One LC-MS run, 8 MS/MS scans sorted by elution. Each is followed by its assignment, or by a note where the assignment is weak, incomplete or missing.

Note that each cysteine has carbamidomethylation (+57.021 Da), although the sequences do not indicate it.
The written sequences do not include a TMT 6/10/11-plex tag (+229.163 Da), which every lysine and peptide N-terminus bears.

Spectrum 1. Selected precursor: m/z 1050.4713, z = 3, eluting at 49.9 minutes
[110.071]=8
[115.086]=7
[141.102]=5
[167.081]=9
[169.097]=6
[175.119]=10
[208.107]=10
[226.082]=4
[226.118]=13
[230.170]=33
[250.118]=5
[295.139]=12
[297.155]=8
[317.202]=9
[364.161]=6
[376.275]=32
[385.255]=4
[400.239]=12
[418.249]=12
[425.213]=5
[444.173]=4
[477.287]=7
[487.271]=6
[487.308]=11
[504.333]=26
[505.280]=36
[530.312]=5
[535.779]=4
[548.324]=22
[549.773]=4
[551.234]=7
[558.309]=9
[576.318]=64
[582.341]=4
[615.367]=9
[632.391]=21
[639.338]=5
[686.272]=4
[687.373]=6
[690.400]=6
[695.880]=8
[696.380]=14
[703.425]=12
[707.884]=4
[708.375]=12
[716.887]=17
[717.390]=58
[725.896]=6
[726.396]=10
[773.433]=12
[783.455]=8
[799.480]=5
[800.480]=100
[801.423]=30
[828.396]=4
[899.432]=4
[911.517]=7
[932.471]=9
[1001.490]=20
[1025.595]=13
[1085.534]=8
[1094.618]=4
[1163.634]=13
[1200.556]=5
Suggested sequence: TS[Phospho]PADHGGSVGSESGGSAVDSVAGEHSVSGR [60%]; alternatively T[Phospho]SPADHGGSVGSESGGSAVDSVAGEHSVSGR [15%]
The peaks do not settle the modification site.
Ions assigned for the first candidate:
* 175.119 = y(1)
* 505.280 = y(5)
* 828.396 = y(8)
* 899.432 = y(9)
* 1085.534 = y(11)
* 1200.556 = y(12)
* 400.239 = b(2)-H3PO4
* 551.234 = b(9)-H2O++
* 110.071 = imm H
* 230.170 = tag ion

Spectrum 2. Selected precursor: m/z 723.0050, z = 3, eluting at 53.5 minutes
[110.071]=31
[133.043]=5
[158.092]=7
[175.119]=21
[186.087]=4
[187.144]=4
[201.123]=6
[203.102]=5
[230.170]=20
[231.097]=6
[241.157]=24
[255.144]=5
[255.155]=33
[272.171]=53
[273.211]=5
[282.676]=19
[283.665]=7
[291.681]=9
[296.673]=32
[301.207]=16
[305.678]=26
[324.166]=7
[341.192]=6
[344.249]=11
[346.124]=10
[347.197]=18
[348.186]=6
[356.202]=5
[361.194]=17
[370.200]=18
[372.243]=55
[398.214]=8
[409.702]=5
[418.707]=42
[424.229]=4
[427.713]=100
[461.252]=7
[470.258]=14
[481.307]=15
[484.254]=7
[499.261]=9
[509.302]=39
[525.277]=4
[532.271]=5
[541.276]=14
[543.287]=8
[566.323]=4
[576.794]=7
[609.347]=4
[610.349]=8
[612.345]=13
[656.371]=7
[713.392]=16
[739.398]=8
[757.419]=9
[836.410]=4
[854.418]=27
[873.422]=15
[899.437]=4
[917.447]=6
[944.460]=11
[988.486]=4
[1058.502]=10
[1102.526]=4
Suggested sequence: AAHTEDINACTLTTS[Phospho]PR [95%]
Modifications: phosphorylation on S15 | Chemical formula: C83[13C]4H145N25[15N]O34PS | Bond coverage: 11 of 16 | Source protein: RAF proto-oncogene serine/threonine-protein kinase (RAF1, P04049) | Taxon: Homo sapiens
Ions assigned:
* 175.119 = y(1)
* 272.171 = y(2)
* 301.207 = b(1)
* 372.243 = b(2)
* 509.302 = b(3)
* 255.155 = b(3)++
* 610.349 = b(4)
* 305.678 = b(4)++
* 739.398 = b(5)
* 370.200 = b(5)++
* 854.418 = b(6)
* 427.713 = b(6)++
* 484.254 = b(7)++
* 541.276 = b(8)++
* 576.794 = b(9)++
* 158.092 = y(1)-NH3
* 255.144 = y(2)-NH3
* 341.192 = y(3)-H3PO4
* 543.287 = y(5)-H3PO4
* 656.371 = y(6)-H3PO4
* 757.419 = y(7)-H3PO4
* 917.447 = y(8)-H3PO4
* 988.486 = y(9)-H3PO4
* 1102.526 = y(10)-H3PO4
* 296.673 = b(4)-H2O++
* 361.194 = b(5)-H2O++
* 836.410 = b(6)-H2O
* 418.707 = b(6)-H2O++
* 532.271 = b(8)-H2O++
* 899.437 = b(15)-H3PO4++
* 273.211 = a(1)
* 344.249 = a(2)
* 481.307 = a(3)
* 186.087 = internal NA
* 203.102 = internal TT
* 231.097 = internal TE
* 346.124 = internal TED
* 110.071 = imm H
* 133.043 = imm C(cam)
* 230.170 = tag ion

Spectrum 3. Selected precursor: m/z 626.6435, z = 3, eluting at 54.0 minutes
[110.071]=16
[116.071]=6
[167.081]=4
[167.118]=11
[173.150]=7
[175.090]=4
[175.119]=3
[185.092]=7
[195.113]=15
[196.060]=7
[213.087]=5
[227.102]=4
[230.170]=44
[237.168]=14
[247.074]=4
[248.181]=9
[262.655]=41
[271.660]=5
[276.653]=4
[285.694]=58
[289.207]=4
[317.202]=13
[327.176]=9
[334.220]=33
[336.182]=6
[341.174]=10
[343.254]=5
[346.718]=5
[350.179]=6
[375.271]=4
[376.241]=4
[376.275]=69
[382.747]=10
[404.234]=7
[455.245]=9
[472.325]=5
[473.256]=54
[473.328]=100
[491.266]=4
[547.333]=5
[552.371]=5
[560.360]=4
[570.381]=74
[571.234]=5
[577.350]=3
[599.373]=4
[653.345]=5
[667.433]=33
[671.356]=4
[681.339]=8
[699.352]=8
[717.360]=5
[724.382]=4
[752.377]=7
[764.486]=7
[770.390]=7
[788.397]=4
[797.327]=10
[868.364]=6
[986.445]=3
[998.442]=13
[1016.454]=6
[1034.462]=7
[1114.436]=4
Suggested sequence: SSS[Phospho]PEAMDPPPPK [98%]
Modifications: phosphorylation on S3 | Chemical formula: C73[13C]8H131N16[15N]2O28PS | Bond coverage: 10 of 12 | Source protein: Zinc finger protein 580 (ZNF580, Q9UK33) | Taxon: Homo sapiens
Ions assigned:
* 376.275 = y(1)
* 473.328 = y(2)
* 237.168 = y(2)++
* 570.381 = y(3)
* 285.694 = y(3)++
* 667.433 = y(4)
* 334.220 = y(4)++
* 764.486 = y(5)
* 382.747 = y(5)++
* 317.202 = b(1)
* 404.234 = b(2)
* 571.234 = b(3)
* 797.327 = b(5)
* 868.364 = b(6)
* 1114.436 = b(8)
* 552.371 = y(3)-H2O
* 473.256 = b(3)-H3PO4
* 699.352 = b(5)-H3PO4
* 770.390 = b(6)-H3PO4
* 1016.454 = b(8)-H3PO4
* 289.207 = a(1)
* 376.241 = a(2)
* 167.118 = internal PP-CO
* 185.092 = internal DP-CO
* 195.113 = internal PP
* 213.087 = internal DP
* 227.102 = internal PE
* 247.074 = internal MD
* 230.170 = tag ion

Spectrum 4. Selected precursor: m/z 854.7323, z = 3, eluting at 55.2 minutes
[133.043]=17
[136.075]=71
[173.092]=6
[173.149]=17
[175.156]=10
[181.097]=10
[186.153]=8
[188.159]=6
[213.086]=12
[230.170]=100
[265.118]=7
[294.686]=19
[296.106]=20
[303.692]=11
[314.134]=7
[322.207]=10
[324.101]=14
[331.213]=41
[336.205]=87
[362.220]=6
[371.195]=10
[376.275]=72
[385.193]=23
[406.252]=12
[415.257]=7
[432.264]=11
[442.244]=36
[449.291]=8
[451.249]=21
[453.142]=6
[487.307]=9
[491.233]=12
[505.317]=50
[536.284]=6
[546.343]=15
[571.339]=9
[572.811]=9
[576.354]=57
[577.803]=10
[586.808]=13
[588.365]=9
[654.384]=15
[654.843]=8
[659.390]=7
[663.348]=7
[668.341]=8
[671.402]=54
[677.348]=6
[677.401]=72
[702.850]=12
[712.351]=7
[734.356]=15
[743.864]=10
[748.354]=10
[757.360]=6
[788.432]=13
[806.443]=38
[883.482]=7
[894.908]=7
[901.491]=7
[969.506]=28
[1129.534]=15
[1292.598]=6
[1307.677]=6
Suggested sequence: TTRT[Phospho]PDTSTYCYETAEK [99%]
Modifications: phosphorylation on T4 | Chemical formula: C100[13C]8H171N24[15N]2O41PS | Bond coverage: 13 of 16 | Source protein: Microtubule-associated protein 1B (MAP1B, P46821) | Taxon: Homo sapiens
Ions assigned:
* 376.275 = y(1)
* 505.317 = y(2)
* 576.354 = y(3)
* 677.401 = y(4)
* 806.443 = y(5)
* 969.506 = y(6)
* 1129.534 = y(7)
* 1292.598 = y(8)
* 331.213 = b(1)
* 432.264 = b(2)
* 588.365 = b(3)
* 294.686 = b(3)++
* 385.193 = b(4)++
* 491.233 = b(6)++
* 487.307 = y(2)-H2O
* 659.390 = y(4)-H2O
* 788.432 = y(5)-H2O
* 571.339 = b(3)-NH3
* 671.402 = b(4)-H3PO4
* 336.205 = b(4)-H3PO4++
* 883.482 = b(6)-H3PO4
* 442.244 = b(6)-H3PO4++
* 536.284 = b(8)-H3PO4++
* 586.808 = b(9)-H3PO4++
* 668.341 = b(10)-H3PO4++
* 748.354 = b(11)-H3PO4++
* 173.092 = internal TA
* 213.086 = internal PD
* 265.118 = internal TY
* 296.106 = internal YC-CO
* 314.134 = internal PDT
* 324.101 = internal YC
* 453.142 = internal CYE
* 133.043 = imm C(cam)
* 136.075 = imm Y
* 230.170 = tag ion

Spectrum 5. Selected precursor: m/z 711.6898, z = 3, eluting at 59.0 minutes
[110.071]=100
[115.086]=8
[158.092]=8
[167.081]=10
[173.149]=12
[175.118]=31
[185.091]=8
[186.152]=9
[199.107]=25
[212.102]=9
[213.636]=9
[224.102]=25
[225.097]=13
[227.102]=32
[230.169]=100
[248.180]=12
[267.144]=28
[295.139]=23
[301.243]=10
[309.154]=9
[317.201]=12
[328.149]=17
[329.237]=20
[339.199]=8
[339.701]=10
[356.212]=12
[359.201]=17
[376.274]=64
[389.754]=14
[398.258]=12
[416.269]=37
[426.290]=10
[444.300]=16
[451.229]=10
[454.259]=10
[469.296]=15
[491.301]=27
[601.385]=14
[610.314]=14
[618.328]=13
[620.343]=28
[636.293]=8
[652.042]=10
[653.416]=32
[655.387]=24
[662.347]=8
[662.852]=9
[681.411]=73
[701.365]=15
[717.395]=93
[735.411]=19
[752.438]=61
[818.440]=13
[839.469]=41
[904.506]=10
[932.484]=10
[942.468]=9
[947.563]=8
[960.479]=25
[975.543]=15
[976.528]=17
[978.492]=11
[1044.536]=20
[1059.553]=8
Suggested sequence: GS[Phospho]ISSTSEVHSPPNVGLR [98%]
Modifications: phosphorylation on S2 | Chemical formula: C84[13C]4H147N25[15N]O33P | Bond coverage: 5 of 17 | Source protein: PH-interacting protein (PHIP, Q8WWQ0) | Taxon: Homo sapiens
Ions assigned:
* 175.118 = y(1)
* 655.387 = y(6)
* 752.438 = y(7)
* 839.469 = y(8)
* 976.528 = y(9)
* 158.092 = y(1)-NH3
* 735.411 = y(7)-NH3
* 356.212 = b(2)-H3PO4
* 469.296 = b(3)-H3PO4
* 636.293 = b(4)-H2O
* 960.479 = b(8)-H3PO4
* 1059.553 = b(9)-H3PO4
* 309.154 = internal PPN
* 110.071 = imm H
* 230.169 = tag ion

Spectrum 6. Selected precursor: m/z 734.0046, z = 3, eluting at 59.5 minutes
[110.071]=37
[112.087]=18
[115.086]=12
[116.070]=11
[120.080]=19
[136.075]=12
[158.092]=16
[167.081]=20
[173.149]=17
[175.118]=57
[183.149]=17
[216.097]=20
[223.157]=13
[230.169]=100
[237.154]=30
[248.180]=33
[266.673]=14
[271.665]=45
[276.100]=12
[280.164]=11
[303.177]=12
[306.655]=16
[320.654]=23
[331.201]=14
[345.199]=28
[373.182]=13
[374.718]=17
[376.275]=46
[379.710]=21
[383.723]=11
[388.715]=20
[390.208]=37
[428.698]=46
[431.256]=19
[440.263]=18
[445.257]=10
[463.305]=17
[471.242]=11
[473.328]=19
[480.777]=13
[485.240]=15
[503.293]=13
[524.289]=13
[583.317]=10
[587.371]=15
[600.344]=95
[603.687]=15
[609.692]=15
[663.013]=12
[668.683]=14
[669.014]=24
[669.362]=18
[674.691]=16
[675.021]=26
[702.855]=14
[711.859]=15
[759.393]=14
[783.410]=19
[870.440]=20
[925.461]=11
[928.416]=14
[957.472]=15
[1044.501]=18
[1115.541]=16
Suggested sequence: SRS[Phospho]FSLASSSNS[Phospho]PISQR [90%]; alternatively S[Phospho]RSFSLASSSNS[Phospho]PISQR [10%]
The peaks do not settle the modification site.
Modifications: phosphorylation on S3 and phosphorylation on S12 | Chemical formula: C82[13C]4H145N26[15N]O36P2 | Bond coverage: 7 of 16 | Source protein: Oxysterol-binding protein-related protein 11 (OSBPL11, Q9BXB4) | Taxon: Homo sapiens
Ions assigned for the first candidate:
* 175.118 = y(1)
* 303.177 = y(2)
* 390.208 = y(3)
* 503.293 = y(4)
* 600.344 = y(5)
* 237.154 = b(2)++
* 320.654 = b(3)++
* 158.092 = y(1)-NH3
* 373.182 = y(3)-NH3
* 583.317 = y(5)-NH3
* 669.362 = y(6)-H3PO4
* 783.410 = y(7)-H3PO4
* 870.440 = y(8)-H3PO4
* 957.472 = y(9)-H3PO4
* 1044.501 = y(10)-H3PO4
* 1115.541 = y(11)-H3PO4
* 271.665 = b(3)-H3PO4++
* 345.199 = b(4)-H3PO4++
* 388.715 = b(5)-H3PO4++
* 428.698 = b(5)-H2O++
* 445.257 = b(6)-H3PO4++
* 485.240 = b(6)-H2O++
* 480.777 = b(7)-H3PO4++
* 524.289 = b(8)-H3PO4++
* 216.097 = internal SQ
* 112.087 = imm R-NH3
* 120.080 = imm F
* 230.169 = tag ion

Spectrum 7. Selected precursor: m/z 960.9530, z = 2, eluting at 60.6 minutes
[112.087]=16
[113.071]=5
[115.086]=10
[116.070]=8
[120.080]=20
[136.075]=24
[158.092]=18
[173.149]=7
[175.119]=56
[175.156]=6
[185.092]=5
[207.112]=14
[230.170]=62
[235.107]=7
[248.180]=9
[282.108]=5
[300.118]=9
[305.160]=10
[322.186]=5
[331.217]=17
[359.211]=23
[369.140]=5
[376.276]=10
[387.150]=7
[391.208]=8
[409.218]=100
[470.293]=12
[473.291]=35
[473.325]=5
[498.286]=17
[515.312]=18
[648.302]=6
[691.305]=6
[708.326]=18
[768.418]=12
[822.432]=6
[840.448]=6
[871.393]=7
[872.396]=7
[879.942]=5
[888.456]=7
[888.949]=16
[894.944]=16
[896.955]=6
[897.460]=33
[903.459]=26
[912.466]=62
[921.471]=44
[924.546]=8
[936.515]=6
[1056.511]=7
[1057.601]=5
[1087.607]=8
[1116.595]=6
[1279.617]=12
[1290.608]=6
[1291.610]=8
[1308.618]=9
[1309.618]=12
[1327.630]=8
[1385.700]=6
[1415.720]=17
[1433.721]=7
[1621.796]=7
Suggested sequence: ERPSS[Phospho]AIYPSDSFR [55%]; alternatively ERPS[Phospho]SAIYPSDSFR [45%]
The peaks do not settle the modification site.
Source protein: Rho guanine nucleotide exchange factor 2 (ARHGEF2, Q92974) | Taxon: Homo sapiens
Ions assigned for the first candidate:
* 175.119 = y(1)
* 322.186 = y(2)
* 409.218 = y(3)
* 708.326 = y(6)
* 871.393 = y(7)
* 359.211 = b(1)
* 515.312 = b(2)
* 158.092 = y(1)-NH3
* 305.160 = y(2)-NH3
* 391.208 = y(3)-H2O
* 691.305 = y(6)-NH3
* 1308.618 = y(12)-H3PO4
* 498.286 = b(2)-NH3
* 768.418 = b(5)-H3PO4
* 331.217 = a(1)
* 282.108 = internal PSD-H2O
* 300.118 = internal PSD
* 387.150 = internal PSDS
* 112.087 = imm R-NH3
* 120.080 = imm F
* 136.075 = imm Y
* 230.170 = tag ion
* 872.396 = y(7) M+1
* 1309.618 = y(12)-H3PO4 M+1

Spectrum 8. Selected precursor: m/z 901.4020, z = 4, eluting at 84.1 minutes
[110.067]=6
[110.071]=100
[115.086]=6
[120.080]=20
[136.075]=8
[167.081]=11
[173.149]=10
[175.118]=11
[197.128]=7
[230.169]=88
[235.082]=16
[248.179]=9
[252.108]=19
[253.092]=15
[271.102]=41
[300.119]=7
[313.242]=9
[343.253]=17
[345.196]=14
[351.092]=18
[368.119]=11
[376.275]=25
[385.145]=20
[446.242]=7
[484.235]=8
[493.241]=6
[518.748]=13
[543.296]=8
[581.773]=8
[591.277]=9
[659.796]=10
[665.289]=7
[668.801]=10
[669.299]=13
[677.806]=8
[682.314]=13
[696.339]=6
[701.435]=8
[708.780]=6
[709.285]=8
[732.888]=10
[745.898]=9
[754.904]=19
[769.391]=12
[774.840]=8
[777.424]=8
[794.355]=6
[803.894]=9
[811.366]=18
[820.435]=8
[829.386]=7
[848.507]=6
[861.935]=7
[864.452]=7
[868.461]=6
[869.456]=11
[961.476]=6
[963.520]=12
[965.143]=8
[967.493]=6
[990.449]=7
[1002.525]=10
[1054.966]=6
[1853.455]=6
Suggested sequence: DTYSDRS[Phospho]GSSSPDSEIT[Phospho]ELKFPSINHD [30%]; alternatively DTYSDRS[Phospho]GSSSPDS[Phospho]EITELKFPSINHD [15%]; alternatively DTYSDRSGSSS[Phospho]PDSEIT[Phospho]ELKFPSINHD [15%]; alternatively DTYSDRS[Phospho]GSSS[Phospho]PDSEITELKFPSINHD [5%]
The peaks do not settle the modification site.
Ions assigned for the first candidate:
* 271.102 = y(2)
* 385.145 = y(3)
* 682.314 = y(6)
* 829.386 = y(7)
* 861.935 = y(12)++
* 345.196 = b(1)
* 446.242 = b(2)
* 696.339 = b(4)
* 811.366 = b(5)
* 484.235 = b(6)++
* 253.092 = y(2)-H2O
* 368.119 = y(3)-NH3
* 665.289 = y(6)-NH3
* 518.748 = b(7)-H3PO4++
* 677.806 = b(11)-H3PO4++
* 300.119 = internal SPD
* 110.071 = imm H
* 120.080 = imm F
* 136.075 = imm Y
* 230.169 = tag ion

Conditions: The sample was obtained from Homo sapiens. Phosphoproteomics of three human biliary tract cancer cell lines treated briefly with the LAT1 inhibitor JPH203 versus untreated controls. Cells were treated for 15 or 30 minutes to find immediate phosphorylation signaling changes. Sample conditions: material: biliary tract cancer cells; strain: KKU-100; time: 15 min; extract: Fe(III)-IMAC phosphopeptide enrichment. Digest: trypsin. Measured on Q Exactive.